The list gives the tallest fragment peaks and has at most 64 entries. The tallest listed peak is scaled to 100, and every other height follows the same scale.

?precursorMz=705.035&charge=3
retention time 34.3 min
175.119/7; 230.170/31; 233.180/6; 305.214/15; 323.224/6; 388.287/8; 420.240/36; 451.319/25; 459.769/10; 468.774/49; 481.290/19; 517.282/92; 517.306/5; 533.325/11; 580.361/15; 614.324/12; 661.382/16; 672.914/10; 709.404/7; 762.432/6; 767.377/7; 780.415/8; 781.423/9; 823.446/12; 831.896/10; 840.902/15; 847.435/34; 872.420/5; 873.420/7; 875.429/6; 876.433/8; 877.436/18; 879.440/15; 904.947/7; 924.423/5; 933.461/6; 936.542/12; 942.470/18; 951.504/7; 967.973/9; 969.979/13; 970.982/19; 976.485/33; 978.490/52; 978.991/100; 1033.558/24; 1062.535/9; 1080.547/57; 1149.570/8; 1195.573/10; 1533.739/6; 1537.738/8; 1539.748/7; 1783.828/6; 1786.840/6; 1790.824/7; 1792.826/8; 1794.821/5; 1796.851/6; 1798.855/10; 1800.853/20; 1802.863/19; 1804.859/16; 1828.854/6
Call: (tmtpro)-DLQTRDEQNEEK(tmtpro)
Chance of being right: 0.99
Close rivals: none
Formula: C75[13C]14H147N21[15N]4O33 | Calculated monoisotopic mass: 2112.0944 Da | Protein match: Myosin-10 (MYH10, P35580) | Taxon: Homo sapiens | Precursor neutral mass: 2112.083 Da
Fragment ions:
305.214,whole tag
420.240,b1
451.319,y1
459.769,b5++
517.282,b6++
533.325,b2
580.361,y2
661.382,b3
709.404,y3
762.432,b4
767.377,b10++
823.446,y4
831.896,b11++
847.435,y11++
951.504,y5
1033.558,b6
1062.535,y6-H2O
1080.547,y6
1195.573,y7
1533.739,b10

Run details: Species of origin: Homo sapiens. Digested with trypsin. Setup: Orbitrap Exploris 480, HCD.